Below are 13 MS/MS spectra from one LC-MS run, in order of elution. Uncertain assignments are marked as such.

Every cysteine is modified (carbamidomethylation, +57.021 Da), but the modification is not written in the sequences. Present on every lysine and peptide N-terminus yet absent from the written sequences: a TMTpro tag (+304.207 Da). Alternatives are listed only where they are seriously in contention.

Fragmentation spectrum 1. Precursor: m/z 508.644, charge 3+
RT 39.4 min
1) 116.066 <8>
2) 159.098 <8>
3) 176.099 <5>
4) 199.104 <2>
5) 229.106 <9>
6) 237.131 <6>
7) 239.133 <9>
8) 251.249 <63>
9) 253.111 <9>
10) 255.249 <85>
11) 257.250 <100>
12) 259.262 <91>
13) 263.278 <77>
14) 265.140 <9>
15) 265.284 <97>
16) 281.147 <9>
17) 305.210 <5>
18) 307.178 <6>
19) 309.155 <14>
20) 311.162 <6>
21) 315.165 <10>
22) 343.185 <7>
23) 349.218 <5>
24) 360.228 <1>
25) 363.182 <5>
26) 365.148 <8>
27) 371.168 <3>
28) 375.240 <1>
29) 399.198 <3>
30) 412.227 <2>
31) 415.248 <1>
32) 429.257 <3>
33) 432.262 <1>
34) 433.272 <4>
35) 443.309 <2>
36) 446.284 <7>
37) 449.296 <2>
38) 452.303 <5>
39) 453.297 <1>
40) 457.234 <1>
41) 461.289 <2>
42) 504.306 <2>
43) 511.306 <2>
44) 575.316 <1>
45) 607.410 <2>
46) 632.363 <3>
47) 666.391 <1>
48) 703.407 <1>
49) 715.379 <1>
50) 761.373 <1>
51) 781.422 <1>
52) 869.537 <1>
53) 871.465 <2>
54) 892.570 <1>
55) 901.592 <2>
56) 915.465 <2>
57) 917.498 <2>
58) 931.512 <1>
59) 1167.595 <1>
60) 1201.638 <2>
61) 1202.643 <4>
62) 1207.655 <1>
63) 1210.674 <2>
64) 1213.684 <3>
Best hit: QAQAVDKR [highly likely]
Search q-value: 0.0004
Fragment ions: b1 433.272; b2 504.306; y2 607.410; b3 632.363; b7-18(2+) 666.391; b4 703.407; y5 892.570; b6 917.498

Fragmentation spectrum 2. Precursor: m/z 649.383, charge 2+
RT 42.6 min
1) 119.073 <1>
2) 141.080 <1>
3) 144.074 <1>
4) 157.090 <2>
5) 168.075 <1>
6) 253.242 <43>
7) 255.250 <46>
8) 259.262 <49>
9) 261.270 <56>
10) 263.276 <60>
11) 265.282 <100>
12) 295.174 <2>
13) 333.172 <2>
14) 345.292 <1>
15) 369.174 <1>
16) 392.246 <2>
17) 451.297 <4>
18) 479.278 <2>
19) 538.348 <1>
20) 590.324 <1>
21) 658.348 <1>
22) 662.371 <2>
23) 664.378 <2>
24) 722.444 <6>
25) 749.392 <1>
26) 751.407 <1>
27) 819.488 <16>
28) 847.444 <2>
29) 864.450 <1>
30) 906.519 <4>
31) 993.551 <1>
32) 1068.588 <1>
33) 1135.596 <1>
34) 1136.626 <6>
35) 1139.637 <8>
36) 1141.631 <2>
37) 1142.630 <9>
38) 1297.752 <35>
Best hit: SSPPSSK [highly likely]
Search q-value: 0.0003
Fragment ions: b1 392.246; b2 479.278; y2 538.348; y5 819.488; b6 847.444; y6 906.519; prec 1297.752

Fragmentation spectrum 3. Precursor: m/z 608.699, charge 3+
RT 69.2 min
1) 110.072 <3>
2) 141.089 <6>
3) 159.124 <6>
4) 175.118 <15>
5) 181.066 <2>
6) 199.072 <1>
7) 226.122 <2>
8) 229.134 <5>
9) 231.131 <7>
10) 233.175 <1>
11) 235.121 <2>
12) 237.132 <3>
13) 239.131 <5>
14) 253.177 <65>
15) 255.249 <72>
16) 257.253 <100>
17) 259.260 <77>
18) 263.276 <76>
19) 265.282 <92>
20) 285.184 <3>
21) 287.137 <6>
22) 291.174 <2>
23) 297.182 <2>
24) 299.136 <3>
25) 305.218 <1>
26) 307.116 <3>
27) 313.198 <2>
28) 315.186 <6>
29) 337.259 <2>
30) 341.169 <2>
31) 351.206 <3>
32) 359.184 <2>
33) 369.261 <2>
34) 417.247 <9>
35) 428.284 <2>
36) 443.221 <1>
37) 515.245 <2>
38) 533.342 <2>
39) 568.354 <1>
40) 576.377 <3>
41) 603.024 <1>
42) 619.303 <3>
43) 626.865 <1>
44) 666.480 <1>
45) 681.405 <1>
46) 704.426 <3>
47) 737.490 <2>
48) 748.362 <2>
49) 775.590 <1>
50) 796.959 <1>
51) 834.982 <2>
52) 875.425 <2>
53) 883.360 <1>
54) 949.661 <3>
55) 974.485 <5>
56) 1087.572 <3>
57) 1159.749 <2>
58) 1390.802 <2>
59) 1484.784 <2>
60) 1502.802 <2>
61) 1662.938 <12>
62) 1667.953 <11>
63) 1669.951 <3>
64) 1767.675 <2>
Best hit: KIVQQSDLER [highly likely]
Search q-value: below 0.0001
Fragment ions: y1 175.118; y2-17 287.137; b1(2+) 369.261; y3 417.247; y4-17 515.245; prec-17(3+) 603.024; y5 619.303; b7(2+) 704.426; y7 875.425; b3 949.661; y8 974.485; y9 1087.572; b7-17 1390.802

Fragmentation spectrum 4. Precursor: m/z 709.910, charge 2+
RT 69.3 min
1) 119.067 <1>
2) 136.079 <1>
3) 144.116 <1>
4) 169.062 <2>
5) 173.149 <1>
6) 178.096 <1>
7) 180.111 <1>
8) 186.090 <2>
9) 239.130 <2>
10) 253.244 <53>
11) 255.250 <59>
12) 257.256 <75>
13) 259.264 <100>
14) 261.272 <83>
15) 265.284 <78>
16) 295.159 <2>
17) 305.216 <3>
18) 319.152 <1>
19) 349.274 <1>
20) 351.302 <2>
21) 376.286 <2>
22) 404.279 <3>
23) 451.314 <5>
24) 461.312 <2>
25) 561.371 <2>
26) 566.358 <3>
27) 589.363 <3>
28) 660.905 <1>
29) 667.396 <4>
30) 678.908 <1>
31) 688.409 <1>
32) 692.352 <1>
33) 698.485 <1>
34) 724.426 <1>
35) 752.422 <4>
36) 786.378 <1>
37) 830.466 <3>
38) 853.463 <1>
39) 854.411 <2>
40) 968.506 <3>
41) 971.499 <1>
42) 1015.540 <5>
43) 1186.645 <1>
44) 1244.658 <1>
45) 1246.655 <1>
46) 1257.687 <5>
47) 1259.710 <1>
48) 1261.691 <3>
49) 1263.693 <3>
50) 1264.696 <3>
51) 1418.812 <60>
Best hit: VGQYTDK [highly likely]
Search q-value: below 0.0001
Fragment ions: tag ion 305.216; a1 376.286; b1 404.279; y1 451.314; b2 461.312; a3 561.371; y2 566.358; b3 589.363; y3 667.396; b4 752.422; y4 830.466; b5 853.463; b6 968.506; y6 1015.540; prec 1418.812

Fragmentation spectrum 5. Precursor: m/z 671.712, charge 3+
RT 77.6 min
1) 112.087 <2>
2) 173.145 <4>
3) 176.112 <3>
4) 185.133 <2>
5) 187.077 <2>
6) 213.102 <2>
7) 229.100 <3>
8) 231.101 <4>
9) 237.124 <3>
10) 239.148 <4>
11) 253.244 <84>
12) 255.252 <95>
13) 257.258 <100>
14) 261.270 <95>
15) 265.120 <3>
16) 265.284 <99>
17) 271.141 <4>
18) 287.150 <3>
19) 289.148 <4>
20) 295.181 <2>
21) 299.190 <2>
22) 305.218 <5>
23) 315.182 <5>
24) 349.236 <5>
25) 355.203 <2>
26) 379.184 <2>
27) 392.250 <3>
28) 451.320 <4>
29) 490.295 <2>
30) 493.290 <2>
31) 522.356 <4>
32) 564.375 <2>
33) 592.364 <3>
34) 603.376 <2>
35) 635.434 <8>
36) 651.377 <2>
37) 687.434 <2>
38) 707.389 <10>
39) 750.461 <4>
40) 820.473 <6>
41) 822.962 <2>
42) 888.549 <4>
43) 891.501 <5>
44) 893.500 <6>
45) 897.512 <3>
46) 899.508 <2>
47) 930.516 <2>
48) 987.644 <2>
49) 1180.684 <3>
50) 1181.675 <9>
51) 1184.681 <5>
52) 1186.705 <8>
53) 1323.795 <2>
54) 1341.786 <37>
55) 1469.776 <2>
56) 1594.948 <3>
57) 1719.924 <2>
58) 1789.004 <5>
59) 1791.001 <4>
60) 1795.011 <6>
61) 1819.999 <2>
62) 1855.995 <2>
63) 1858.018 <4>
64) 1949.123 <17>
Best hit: NALTEEVTKPM[Oxidation]R [about even]
Fragment ions: R-17 immonium 112.087; b2 490.295; b3 603.376; y7 1180.684; b9 1594.948

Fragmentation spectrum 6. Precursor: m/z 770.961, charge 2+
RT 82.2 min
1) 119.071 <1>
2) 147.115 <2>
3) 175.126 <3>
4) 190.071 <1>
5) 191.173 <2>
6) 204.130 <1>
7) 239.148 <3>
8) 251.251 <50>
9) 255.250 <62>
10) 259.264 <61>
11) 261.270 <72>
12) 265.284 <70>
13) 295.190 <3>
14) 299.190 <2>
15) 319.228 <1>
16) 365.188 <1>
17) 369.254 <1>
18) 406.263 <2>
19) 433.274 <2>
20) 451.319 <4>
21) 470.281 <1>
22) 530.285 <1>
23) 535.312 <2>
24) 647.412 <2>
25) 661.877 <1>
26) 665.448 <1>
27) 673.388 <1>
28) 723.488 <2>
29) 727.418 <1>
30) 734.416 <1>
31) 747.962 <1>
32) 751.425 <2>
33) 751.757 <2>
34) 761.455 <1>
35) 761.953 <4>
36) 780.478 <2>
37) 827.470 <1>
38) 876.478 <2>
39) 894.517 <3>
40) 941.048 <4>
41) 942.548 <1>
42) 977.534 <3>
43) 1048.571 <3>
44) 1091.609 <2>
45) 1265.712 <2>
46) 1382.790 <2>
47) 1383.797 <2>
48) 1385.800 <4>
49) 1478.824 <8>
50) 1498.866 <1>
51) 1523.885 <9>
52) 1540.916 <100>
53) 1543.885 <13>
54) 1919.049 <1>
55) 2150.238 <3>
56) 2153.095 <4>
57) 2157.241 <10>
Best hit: TQLNDTLK [highly likely]
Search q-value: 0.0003
Fragment ions: b1 406.263; y1 451.319; b3 647.412; y3 665.448; b4 761.455; prec-18(2+) 761.953; y4 780.478; b5 876.478; y5 894.517; b6 977.534; prec 1540.916

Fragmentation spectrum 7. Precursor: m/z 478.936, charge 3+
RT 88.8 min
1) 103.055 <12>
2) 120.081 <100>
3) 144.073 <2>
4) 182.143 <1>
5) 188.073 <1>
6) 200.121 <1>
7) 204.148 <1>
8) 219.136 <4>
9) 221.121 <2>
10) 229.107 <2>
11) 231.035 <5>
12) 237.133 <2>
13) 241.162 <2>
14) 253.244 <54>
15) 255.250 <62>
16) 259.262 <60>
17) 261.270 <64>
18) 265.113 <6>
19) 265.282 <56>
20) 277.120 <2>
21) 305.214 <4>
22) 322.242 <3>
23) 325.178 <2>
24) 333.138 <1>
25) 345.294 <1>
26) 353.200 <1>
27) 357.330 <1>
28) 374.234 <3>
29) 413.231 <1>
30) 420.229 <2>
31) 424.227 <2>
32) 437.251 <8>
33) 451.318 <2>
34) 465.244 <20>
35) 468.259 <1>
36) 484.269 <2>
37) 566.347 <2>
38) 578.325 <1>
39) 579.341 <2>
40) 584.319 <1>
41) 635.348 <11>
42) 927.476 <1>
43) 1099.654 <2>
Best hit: CLGFSDK [highly likely]
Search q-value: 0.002
Fragment ions: F immonium 120.081; tag ion 305.214; y5-18(2+) 420.229; a1 437.251; y1 451.318; b1 465.244; y2 566.347; b2 578.325; b3 635.348

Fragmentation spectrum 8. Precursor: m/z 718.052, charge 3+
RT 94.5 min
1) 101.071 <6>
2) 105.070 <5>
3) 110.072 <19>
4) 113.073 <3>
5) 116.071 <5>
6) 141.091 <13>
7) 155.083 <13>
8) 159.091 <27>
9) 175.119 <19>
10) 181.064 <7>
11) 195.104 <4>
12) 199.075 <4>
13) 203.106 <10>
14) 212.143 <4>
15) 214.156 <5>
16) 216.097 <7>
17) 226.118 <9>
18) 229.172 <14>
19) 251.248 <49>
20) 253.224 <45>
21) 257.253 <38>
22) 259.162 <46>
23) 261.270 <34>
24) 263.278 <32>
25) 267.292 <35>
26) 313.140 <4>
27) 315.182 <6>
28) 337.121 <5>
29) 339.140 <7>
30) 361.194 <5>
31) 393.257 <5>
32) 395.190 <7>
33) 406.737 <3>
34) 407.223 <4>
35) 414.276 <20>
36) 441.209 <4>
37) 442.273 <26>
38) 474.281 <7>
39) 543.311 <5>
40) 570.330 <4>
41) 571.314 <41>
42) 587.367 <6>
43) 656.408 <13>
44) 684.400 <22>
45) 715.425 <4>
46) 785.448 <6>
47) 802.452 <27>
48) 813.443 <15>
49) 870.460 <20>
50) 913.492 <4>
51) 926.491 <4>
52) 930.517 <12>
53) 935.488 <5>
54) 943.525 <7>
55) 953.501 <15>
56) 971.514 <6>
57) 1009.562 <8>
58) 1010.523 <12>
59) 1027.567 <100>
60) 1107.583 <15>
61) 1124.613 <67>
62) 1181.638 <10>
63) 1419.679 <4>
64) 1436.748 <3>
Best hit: HEIEGTGPPQSQLLWR [almost certain]
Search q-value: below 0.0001
Species: Cricetulus griseus
Fragment ions: Q immonium 101.071; H immonium 110.072; int. GP 155.083; W immonium 159.091; y1 175.119; int. QS 216.097; int. PQ 226.118; y2 361.194; b4(2+) 407.223; a1 414.276; int. PQSQ 441.209; b1 442.273; y3 474.281; y4-17 570.330; b2 571.314; y4 587.367; a3 656.408; b3 684.400; y5 715.425; a4 785.448; y6 802.452; b4 813.443; b5 870.460; y7-17 913.492; y7 930.517; b6-18 953.501; b6 971.514; y8-18 1009.562; b7-18 1010.523; y8 1027.567; b8-18 1107.583; y9 1124.613; y10 1181.638

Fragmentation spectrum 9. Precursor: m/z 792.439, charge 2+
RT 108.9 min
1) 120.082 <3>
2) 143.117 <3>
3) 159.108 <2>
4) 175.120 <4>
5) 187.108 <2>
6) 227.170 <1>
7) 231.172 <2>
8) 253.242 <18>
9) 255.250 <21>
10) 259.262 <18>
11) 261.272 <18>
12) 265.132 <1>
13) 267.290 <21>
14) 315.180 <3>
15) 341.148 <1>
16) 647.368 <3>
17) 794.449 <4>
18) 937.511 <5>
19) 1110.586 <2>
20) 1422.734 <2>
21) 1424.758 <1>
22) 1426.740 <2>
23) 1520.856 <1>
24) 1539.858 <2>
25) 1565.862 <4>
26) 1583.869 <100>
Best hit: GIGDVSVTSFAAR [about even]
Fragment ions: F immonium 120.082; y1 175.120; b4 647.368; y9 937.511; prec 1583.869

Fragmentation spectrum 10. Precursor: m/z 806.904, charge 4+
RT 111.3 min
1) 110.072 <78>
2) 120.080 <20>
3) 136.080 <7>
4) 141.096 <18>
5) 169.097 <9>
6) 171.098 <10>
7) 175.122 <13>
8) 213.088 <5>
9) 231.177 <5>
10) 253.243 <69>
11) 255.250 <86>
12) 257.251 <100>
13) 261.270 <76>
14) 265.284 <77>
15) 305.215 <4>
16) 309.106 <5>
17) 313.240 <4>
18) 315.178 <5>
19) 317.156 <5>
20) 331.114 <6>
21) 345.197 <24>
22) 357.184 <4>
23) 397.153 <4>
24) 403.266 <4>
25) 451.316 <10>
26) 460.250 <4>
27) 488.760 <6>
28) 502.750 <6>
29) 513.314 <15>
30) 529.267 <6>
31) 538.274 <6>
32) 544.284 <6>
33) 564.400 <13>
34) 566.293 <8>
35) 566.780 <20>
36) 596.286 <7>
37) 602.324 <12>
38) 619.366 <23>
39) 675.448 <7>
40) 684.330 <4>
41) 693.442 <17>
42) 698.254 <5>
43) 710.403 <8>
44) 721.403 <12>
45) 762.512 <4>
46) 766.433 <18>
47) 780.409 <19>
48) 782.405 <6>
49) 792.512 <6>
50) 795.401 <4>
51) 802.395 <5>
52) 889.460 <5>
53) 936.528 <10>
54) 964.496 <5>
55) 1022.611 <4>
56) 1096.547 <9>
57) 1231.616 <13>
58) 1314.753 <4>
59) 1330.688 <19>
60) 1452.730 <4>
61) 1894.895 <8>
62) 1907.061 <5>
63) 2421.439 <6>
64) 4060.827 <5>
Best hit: MCLAHSAGVVPTSQSLADMQDHAPAIGR [highly likely]
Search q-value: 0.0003
Species: Cricetulus griseus
Fragment ions: H immonium 110.072; y1 175.122; tag ion 305.215; b6(2+) 502.750; y5 513.314; b7-18(2+) 529.267; b7(2+) 538.274; b8(2+) 566.780; b2 596.286; y7 721.403; b4 780.409; prec-18(4+) 802.395; y9 964.496; b9 1231.616; b10 1330.688; y18 1894.895

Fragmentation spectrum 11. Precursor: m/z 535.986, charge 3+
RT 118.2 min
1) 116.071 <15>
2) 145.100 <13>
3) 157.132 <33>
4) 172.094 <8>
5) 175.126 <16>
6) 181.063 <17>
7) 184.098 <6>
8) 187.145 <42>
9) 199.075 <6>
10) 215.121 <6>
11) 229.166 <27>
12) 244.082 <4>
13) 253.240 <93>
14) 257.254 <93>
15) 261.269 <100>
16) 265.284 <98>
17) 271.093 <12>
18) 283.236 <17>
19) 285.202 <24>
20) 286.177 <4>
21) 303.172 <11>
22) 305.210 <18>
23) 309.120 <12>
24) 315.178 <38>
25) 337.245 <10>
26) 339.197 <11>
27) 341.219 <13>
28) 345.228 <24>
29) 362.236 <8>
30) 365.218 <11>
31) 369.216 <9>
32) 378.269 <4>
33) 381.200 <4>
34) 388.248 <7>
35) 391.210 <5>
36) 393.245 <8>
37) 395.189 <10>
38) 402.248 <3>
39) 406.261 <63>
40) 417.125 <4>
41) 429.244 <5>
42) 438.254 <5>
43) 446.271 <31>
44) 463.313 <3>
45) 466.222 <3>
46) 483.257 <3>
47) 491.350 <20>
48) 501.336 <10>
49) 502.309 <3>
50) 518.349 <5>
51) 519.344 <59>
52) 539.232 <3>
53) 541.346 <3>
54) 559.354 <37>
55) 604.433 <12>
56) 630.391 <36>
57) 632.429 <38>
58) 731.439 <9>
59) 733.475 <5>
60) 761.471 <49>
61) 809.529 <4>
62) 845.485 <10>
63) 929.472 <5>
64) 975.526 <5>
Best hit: TLLENTAITIGR [almost certain]
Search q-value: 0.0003
Fragment ions: int. TAI 286.177; a1 378.269; b1 406.261; y4-17 429.244; y4 446.271; a2 491.350; b2-18 501.336; b2 519.344; y5-18 541.346; y5 559.354; a3 604.433; y6 630.391; b3 632.429; y7 731.439; a4 733.475; b4 761.471; y8 845.485

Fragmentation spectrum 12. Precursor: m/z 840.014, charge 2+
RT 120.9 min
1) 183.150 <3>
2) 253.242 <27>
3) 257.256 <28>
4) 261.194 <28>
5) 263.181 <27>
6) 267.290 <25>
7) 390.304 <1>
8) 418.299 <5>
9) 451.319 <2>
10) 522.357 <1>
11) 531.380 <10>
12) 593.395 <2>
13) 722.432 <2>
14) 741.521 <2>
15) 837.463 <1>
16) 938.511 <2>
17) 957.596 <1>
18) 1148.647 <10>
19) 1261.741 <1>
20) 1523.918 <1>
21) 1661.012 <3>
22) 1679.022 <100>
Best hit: LLPLTDEAAK [highly likely]
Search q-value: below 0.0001
Fragment ions: a1 390.304; b1 418.299; y1 451.319; y2 522.357; b2 531.380; y3 593.395; y4 722.432; b4 741.521; y5 837.463; y6 938.511; b6 957.596; y8 1148.647; y9 1261.741; prec 1679.022

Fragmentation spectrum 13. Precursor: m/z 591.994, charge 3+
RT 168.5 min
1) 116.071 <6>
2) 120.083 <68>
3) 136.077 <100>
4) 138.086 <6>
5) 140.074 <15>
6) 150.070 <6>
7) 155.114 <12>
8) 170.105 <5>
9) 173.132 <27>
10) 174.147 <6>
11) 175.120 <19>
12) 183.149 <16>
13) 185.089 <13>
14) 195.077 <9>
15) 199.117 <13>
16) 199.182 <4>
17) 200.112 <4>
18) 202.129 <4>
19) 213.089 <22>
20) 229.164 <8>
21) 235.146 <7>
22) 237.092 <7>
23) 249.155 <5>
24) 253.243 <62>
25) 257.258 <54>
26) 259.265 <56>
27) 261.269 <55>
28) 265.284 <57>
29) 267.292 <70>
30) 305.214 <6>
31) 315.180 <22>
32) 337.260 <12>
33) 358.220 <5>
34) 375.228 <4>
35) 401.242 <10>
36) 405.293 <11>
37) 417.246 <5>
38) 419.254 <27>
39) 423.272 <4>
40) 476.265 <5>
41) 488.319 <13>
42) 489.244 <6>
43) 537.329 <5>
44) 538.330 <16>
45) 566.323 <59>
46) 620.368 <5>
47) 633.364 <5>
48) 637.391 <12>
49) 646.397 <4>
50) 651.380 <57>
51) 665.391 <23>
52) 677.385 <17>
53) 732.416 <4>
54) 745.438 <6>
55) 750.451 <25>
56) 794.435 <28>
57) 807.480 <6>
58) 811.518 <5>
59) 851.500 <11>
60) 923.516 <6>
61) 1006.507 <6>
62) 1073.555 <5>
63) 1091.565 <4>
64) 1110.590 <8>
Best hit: NFVEETVYLLSR [almost certain]
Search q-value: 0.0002
Species: Cricetulus griseus
Fragment ions: F immonium 120.083; Y immonium 136.077; y1 175.120; tag ion 305.214; y3 375.228; y7-18(2+) 417.246; b1 419.254; y4 488.319; a2 538.330; b2 566.323; y5-18 633.364; a3 637.391; y5 651.380; b3 665.391; y6 750.451; b4 794.435; y7 851.500; b6-18 1006.507; y9-18 1091.565

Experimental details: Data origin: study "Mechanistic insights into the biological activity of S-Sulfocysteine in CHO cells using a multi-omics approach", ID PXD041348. The sample material stems from Cricetulus griseus. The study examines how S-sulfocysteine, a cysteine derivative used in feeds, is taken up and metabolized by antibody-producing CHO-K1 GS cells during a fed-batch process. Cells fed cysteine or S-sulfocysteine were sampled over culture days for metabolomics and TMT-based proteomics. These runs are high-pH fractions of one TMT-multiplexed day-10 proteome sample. Recorded for this sample: run type: fraction series; strain: CHO-K1 GS; material: cells; extract: tryptic peptides, high pH reversed-phase fraction; fraction: fraction 3. Enzyme used for proteolysis: trypsin. Instrument: timsTOF Pro.